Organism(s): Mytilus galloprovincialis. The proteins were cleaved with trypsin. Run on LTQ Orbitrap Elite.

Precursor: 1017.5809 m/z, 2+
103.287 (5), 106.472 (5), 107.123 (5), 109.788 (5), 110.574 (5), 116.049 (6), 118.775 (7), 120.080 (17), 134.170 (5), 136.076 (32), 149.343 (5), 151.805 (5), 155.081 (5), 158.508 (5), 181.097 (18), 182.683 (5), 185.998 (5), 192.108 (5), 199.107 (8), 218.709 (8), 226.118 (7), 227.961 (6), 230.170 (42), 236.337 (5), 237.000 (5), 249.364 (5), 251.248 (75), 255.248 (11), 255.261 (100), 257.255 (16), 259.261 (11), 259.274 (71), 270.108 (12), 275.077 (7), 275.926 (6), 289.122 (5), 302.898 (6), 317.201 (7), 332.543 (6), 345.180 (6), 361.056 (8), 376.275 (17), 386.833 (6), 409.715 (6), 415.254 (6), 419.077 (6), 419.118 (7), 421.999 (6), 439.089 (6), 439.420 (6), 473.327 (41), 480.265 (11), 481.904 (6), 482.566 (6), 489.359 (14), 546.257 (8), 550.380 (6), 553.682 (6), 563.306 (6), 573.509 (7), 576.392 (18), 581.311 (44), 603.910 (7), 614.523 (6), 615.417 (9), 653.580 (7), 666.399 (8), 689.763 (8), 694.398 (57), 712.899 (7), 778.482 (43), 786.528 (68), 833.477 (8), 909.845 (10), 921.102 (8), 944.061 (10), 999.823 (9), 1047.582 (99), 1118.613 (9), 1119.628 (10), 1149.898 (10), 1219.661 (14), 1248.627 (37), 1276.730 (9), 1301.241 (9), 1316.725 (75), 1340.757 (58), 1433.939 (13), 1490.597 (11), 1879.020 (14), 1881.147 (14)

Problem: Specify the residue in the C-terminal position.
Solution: Lysine [K].

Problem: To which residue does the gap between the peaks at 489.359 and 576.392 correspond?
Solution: With a residue mass of 87.032, serine (S) matches the gap of 87.033.

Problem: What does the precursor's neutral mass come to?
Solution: 2033.147 Da = 2 × (m/z − 1.00728).

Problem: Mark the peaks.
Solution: 786.528 = y5 | 1340.757 = y10 | 694.398 = b4 | 581.311 = b3 | 230.170 = cleaved tag | 1248.627 = b9 | 136.076 = imm(Y) | 576.392 = y3 | 376.275 = y1 | 489.359 = y2 | 480.265 = b2 | 666.399 = a4 | 317.201 = b1 | 563.306 = b3-H2O

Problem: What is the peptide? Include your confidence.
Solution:
1. (+229.16)-SYTLPQDVDPLSLK(+229.16) [99%]